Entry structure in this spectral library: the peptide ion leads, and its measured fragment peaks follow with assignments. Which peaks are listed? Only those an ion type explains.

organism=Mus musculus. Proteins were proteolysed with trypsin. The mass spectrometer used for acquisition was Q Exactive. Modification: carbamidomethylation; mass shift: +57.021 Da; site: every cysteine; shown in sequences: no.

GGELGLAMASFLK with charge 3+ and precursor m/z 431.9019
mz 102.06 ab 18 ion imm. E
mz 104.05 ab 81 ion imm. M
mz 115.05 ab 26 ion b2
mz 120.08 ab 28 ion imm. F
mz 129.10 ab 15 ion y1-H2O
mz 130.09 ab 10 ion y1-NH3
mz 143.12 ab 15 ion internal LG-CO
mz 147.11 ab 30 ion y1
mz 171.11 ab 13 ion internal LG
mz 175.09 ab 25 ion internal AM-CO
mz 187.07 ab 10 ion internal GE
mz 203.08 ab 11 ion internal AM
mz 207.11 ab 7 ion internal SF-CO
mz 235.11 ab 13 ion internal SF
mz 244.09 ab 22 ion b3
mz 260.20 ab 28 ion y2
mz 288.13 ab 26 ion internal ASF-H2O
mz 306.14 ab 17 ion internal ASF
mz 357.18 ab 9 ion b4
mz 386.20 ab 9 ion a5
mz 407.27 ab 17 ion y3
mz 414.20 ab 28 ion b5
mz 494.30 ab 44 ion y4
mz 499.29 ab 11 ion a6
mz 509.27 ab 10 ion b6-H2O
mz 527.28 ab 12 ion b6
mz 547.32 ab 7 ion y5-H2O
mz 565.33 ab 100 ion y5
mz 570.32 ab 10 ion a7
mz 598.32 ab 9 ion b7
mz 696.38 ab 50 ion y6
mz 767.41 ab 29 ion y7
Confidence: high

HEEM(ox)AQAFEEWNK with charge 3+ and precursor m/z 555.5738
mz 101.07 ab 31 ion imm. Q
mz 102.06 ab 12 ion imm. E
mz 110.07 ab 25 ion imm. H
mz 120.08 ab 100 ion imm. F
mz 129.10 ab 35 ion y1-H2O
mz 147.11 ab 15 ion y1
mz 159.09 ab 31 ion imm. W
mz 200.10 ab 13 ion internal AQ
mz 249.12 ab 12 ion internal FE-CO
mz 261.16 ab 33 ion y2
mz 267.11 ab 21 ion b2
mz 272.10 ab 67 ion b4++
mz 277.12 ab 17 ion internal FE
mz 307.62 ab 26 ion b5++
mz 316.13 ab 35 ion internal EW
mz 371.64 ab 18 ion b6++
mz 378.14 ab 10 ion b3-H2O
mz 396.15 ab 30 ion b3
mz 407.16 ab 13 ion b7++
mz 447.23 ab 30 ion y3
mz 543.19 ab 80 ion b4
mz 576.28 ab 26 ion y4
mz 586.23 ab 12 ion a5
mz 614.22 ab 46 ion b5
mz 687.31 ab 13 ion y5-H2O
mz 705.32 ab 44 ion y5
mz 742.28 ab 32 ion b6
mz 813.32 ab 26 ion b7
mz 852.39 ab 45 ion y6
mz 923.42 ab 45 ion y7
Confidence: high

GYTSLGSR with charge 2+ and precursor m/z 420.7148
mz 136.08 ab 76 ion imm. Y
mz 158.09 ab 6 ion y1-NH3
mz 161.09 ab 6 ion internal TS-CO
mz 171.08 ab 7 ion internal TS-H2O
mz 175.12 ab 12 ion y1
mz 189.09 ab 4 ion internal TS
mz 193.10 ab 100 ion a2
mz 221.09 ab 22 ion b2
mz 245.13 ab 3 ion y2-NH3
mz 262.15 ab 3 ion y2
mz 301.67 ab 5 ion y6-H2O++
mz 304.13 ab 3 ion b3-H2O
mz 319.17 ab 45 ion y3
mz 322.14 ab 6 ion b3
mz 383.20 ab 7 ion y7-H2O++
mz 391.16 ab 4 ion b4-H2O
mz 411.71 ab 14 ion prec-H2O++
mz 415.23 ab 3 ion y4-NH3
mz 432.26 ab 36 ion y4
mz 519.29 ab 54 ion y5
mz 602.33 ab 5 ion y6-H2O
mz 620.34 ab 75 ion y6
Confidence: high

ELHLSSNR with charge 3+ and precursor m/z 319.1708
mz 110.07 ab 100 ion imm. H
mz 112.09 ab 10 ion imm. R-NH3
mz 158.09 ab 8 ion y1-NH3
mz 175.12 ab 51 ion y1
mz 223.15 ab 9 ion internal LH-CO
mz 251.15 ab 23 ion internal LH
mz 272.14 ab 20 ion y2-NH3
mz 289.16 ab 47 ion y2
mz 338.18 ab 13 ion internal HLS
mz 357.19 ab 12 ion y6++
mz 358.18 ab 10 ion y3-H2O
mz 362.18 ab 88 ion b3-H2O
mz 376.19 ab 52 ion y3
mz 445.21 ab 11 ion y4-H2O
mz 463.23 ab 22 ion y4
mz 475.27 ab 15 ion b4-H2O
mz 576.31 ab 11 ion y5
Confidence: high